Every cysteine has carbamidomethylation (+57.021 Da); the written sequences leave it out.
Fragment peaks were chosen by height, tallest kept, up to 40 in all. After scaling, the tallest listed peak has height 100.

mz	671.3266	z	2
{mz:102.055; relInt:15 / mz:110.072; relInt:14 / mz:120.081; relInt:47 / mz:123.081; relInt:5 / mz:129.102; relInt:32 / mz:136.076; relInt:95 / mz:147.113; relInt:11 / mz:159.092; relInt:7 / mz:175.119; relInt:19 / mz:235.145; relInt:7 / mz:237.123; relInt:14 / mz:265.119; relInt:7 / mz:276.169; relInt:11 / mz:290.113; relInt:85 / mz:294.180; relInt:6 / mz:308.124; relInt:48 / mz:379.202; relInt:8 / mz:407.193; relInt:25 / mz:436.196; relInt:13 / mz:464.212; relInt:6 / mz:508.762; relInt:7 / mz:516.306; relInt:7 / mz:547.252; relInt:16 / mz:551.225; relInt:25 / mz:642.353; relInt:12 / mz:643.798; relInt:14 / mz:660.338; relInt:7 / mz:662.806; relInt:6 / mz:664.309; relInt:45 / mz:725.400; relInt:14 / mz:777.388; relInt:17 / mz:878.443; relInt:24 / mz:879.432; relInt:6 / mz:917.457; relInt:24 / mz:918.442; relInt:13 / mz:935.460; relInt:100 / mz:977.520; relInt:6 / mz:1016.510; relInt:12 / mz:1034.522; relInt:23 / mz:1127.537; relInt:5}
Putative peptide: [Carbamyl]-TYVGTLLDCTR
Confidence: high, 99%
Modified residues: carbamylation on the N-terminus
Calculated monoisotopic mass: 1340.6395 Da
Protein match: Zinc finger protein 609 (ZNF609, O15014)
Location: 337-347
Observed mass: 1340.639 Da
Marked peaks: 136.076 imm Y, 175.119 y1, 276.169 y2, 290.113 b2-H2O, 308.124 b2, 379.202 a3, 407.193 b3, 436.196 y3, 464.212 b4, 508.762 y9-H2O++, 547.252 b5-H2O, 551.225 y4, 660.338 b6-H2O, 662.806 prec-NH3++, 664.309 y5, 777.388 y6, 878.443 y7, 917.457 y8-H2O, 918.442 y8-NH3, 935.460 y8, 1016.510 y9-H2O, 1034.522 y9

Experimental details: Taxonomy: Homo sapiens. Sample details: strain: U2OS; treatment: untreated; time: 0 h; extract: His10-SUMO-2 conjugate purification (denaturing). Proteins were cut into peptides with trypsin. Fragmentation was carried out by HCD.